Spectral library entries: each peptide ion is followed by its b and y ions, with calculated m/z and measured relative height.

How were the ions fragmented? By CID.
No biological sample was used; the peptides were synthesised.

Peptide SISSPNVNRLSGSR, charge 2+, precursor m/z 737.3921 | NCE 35
262.151;7 y2
288.155;7 b3
319.172;14 y3
375.187;6 b4
395.220;5 y7^2
406.204;43 y4
444.754;15 y8^2
472.240;5 b5
478.251;4 b9^2
519.289;63 y5
550.302;100 y10^2
578.309;2 b11^2
586.283;24 b6
593.818;55 y11^2
637.334;70 y12^2
650.336;9 b13^2
675.390;25 y6
685.352;17 b7
693.876;17 y13^2
789.433;15 y7
799.394;6 b8
888.501;6 y8
955.496;53 b9
1002.544;7 y9
1068.580;22 b10
1099.597;25 y10
1155.612;19 b11
1186.629;4 y11
1212.633;16 b12
1273.661;2 y12
1299.665;50 b13

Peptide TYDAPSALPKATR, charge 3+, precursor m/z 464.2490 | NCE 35
174.106;1 y3^2
175.119;1 y1
238.153;5 y4^2
265.118;19 b2
276.167;1 y2
286.679;1 y5^2
347.204;1 y3
378.740;1 y7^2
380.145;6 b3
422.256;1 y8^2
451.182;3 b4
470.782;7 y9^2
475.299;1 y4
506.301;16 y10^2
548.235;1 b5
558.290;1 b11^2
563.814;100 y11^2
572.352;3 y5
608.814;1 b12^2
635.267;1 b6
645.346;5 y12^2
685.436;1 y6
706.304;1 b7
756.473;1 y7
819.388;1 b8
843.505;1 y8
940.557;1 y9
1044.536;1 b10

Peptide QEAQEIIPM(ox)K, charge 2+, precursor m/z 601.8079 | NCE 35
258.108;4 b2
294.148;2 y2
309.188;1 y5^2
329.146;4 b3
391.201;100 y3
437.739;2 y7^2
457.204;1 b4
473.257;1 y8^2
504.285;27 y4
537.779;1 y9^2
586.247;1 b5
617.369;8 y5
699.331;7 b6
746.412;10 y6
812.415;27 b7
874.470;3 y7
909.468;1 b8
945.507;10 y8
1056.503;1 b9
1074.550;1 y9

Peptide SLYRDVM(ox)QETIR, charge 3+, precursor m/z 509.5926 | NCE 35
175.119;2 y1
195.129;1 y3^2
201.123;9 b2
259.650;1 y4^2
260.648;1 b4^2
288.203;1 y2
318.161;1 b5^2
323.680;2 y5^2
364.187;1 b3
367.695;2 b6^2
389.251;9 y3
397.197;6 y6^2
441.213;6 b7^2
446.731;3 y7^2
504.245;1 y8^2
505.242;1 b8^2
518.293;6 y4
520.288;1 b4
569.763;4 b9^2
582.296;5 y9^2
620.287;2 b10^2
635.315;3 b5
646.352;15 y5
663.827;100 y10^2
720.369;1 y11^2
734.383;5 b6
793.387;3 y6
881.419;2 b7
892.456;1 y7
1007.483;1 y8
1009.477;1 b8

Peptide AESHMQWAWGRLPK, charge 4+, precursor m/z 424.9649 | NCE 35
147.113;1 y1
179.128;1 y3^2
201.087;6 b2
213.093;1 b4^2
244.166;1 y2
252.822;1 y6^3
257.179;1 y4^2
276.501;1 y7^3
278.613;1 b5^2
285.690;1 y5^2
288.119;1 b3
338.527;1 y8^3
342.642;1 b6^2
357.250;1 y3
378.729;3 y6^2
381.214;1 y9^3
414.248;4 y7^2
424.894;1 y10^3
425.178;1 b4
435.682;1 b7^2
447.537;1 b11^3
470.580;2 y11^3
485.231;1 b12^3
499.591;100 y12^3
507.288;5 y8^2
513.351;1 y4
517.582;1 b13^3
542.605;15 y13^3
556.218;1 b5
564.240;1 b9^2
570.372;1 y5
571.317;2 y9^2
592.751;1 b10^2
636.837;2 y10^2
684.277;1 b6
727.343;1 b12^2
748.883;1 y12^2
756.452;1 y6
813.404;1 y13^2
827.489;1 y7
870.356;1 b7
941.393;1 b8
1013.568;1 y8

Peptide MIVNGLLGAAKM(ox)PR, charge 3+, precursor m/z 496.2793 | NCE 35
175.119;1 y1
245.132;16 b2
272.172;1 y2
274.155;1 y4^2
309.673;1 y5^2
344.200;3 b3
345.192;1 y6^2
373.703;1 y7^2
419.207;1 y3
430.245;2 y8^2
458.243;1 b4
486.787;3 y9^2
515.265;8 b5
515.297;8 y10^2
547.302;1 y4
572.319;16 y11^2
608.333;1 b12^2
618.339;1 y5
621.853;100 y12^2
628.349;1 b6
678.395;29 y13^2
689.376;1 y6
741.433;1 b7
746.398;1 y7
798.454;1 b8
859.482;1 y8
869.491;1 b9
940.528;1 b10
972.566;1 y9
1029.587;1 y10

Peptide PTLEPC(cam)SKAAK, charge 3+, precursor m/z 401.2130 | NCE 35
109.579;1 y2^2
147.113;4 y1
199.108;19 b2
209.145;1 y4^2
218.150;1 y2
252.661;1 y5^2
289.187;5 y3
312.192;3 b3
381.202;100 y7^2
417.282;2 y4
441.234;32 b4
445.724;6 y8^2
457.226;1 b8^2
492.745;6 b9^2
502.266;54 y9^2
504.314;14 y5
528.263;6 b10^2
538.287;5 b5
552.790;96 y10^2
664.345;3 y6
698.318;1 b6
761.397;35 y7
785.350;1 b7
890.440;3 y8
913.445;1 b8
984.482;1 b9
1003.524;1 y9

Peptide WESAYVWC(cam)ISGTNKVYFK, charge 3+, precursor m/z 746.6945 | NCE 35
229.126;1 y3^2
294.181;1 y2
316.129;5 b2
403.161;1 b3
450.253;1 y7^2
457.245;2 y3
474.198;1 b4
478.764;1 y8^2
522.280;2 y9^2
556.313;1 y4
578.822;1 y10^2
637.262;2 b5
658.837;6 y11^2
684.408;1 y5
736.330;4 b6
751.877;3 y12^2
798.451;1 y6
801.411;13 y13^2
882.943;16 y14^2
891.419;1 b15^2
899.499;2 y7
918.461;11 y15^2
922.409;1 b7
956.520;1 y8
961.977;100 y16^2
972.951;1 b16^2
1026.498;12 y17^2
1043.552;1 y9
1046.485;5 b17^2
1082.440;1 b8
1156.636;1 y10
1195.524;1 b9
1282.556;1 b10
1316.667;1 y11
1339.578;1 b11
1440.625;1 b12
1502.746;1 y12

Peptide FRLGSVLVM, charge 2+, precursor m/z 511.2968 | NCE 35
150.058;8 y1
249.127;30 y2
281.161;1 b5^2
304.177;4 b2
330.695;1 b6^2
362.211;5 y3
387.237;15 b7^2
417.261;1 b3
436.771;100 b8^2
461.279;2 y4
474.282;2 b4
548.311;1 y5
561.314;2 b5
605.333;1 y6
660.383;14 b6
718.417;5 y7
773.467;75 b7
872.535;55 b8

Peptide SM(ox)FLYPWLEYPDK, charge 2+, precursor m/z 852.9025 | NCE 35
262.140;1 y2
359.193;8 y3
382.143;11 b3
382.695;2 y6^2
495.227;11 b4
522.256;10 y4
524.261;1 y8^2
651.298;6 y5
658.291;30 b5
662.335;2 y10^2
755.343;3 b6
764.383;4 y6
809.387;7 y12^2
941.423;3 b7
950.462;2 y7
1047.515;100 y8
1054.507;4 b8
1183.549;11 b9
1210.578;42 y9
1323.662;7 y10
1346.613;11 b10
1443.665;1 b11
1470.730;15 y11
1558.692;1 b12

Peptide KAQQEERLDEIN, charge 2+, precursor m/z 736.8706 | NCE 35
200.139;1 b2
246.145;1 y2
328.198;1 b3
375.187;1 y3
380.203;1 y6^2
435.725;1 b7^2
456.257;1 b4
490.214;1 y4
492.267;2 b8^2
509.246;1 y8^2
549.781;40 b9^2
573.275;1 y9^2
585.299;4 b5
603.298;1 y5
614.302;39 b10^2
637.305;1 y10^2
670.844;100 b11^2
672.823;5 y11^2
714.342;7 b6
759.400;5 y6
870.443;5 b7
888.442;8 y7
983.527;4 b8
1017.485;5 y8
1098.554;12 b9
1145.543;4 y9
1227.596;4 b10
1273.602;3 y10
1340.680;2 b11
1344.639;8 y11

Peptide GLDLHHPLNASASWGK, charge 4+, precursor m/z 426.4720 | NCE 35
147.113;2 y1
171.113;6 b2
195.610;2 y3^2
204.134;6 y2
225.119;1 b6^3
239.126;25 y4^2
257.470;1 b7^3
274.645;15 y5^2
286.140;5 b3
295.164;2 b8^3
318.161;6 y6^2
337.174;4 b6^2
353.680;3 y7^2
356.858;5 b10^3
385.868;80 b11^3
389.868;24 y11^3
390.214;24 y3
399.224;7 b4
409.547;33 b12^3
435.555;2 y12^3
438.558;15 b13^3
442.243;2 b8^2
467.243;11 y9^2
473.249;1 y13^3
477.246;69 y4
499.264;45 b9^2
500.585;15 b14^3
515.769;2 y10^2
519.592;3 b15^3
534.783;100 b10^2
536.283;4 b5
548.283;83 y5
549.286;31 y15^3
578.299;46 b11^2
584.299;1 y11^2
613.817;44 b12^2
635.315;2 y6
657.333;8 b13^2
673.342;4 b6
706.352;1 y7
709.370;1 y13^2
750.373;1 b14^2
770.394;1 b7
778.884;1 b15^2
883.478;1 b8
1155.591;1 b11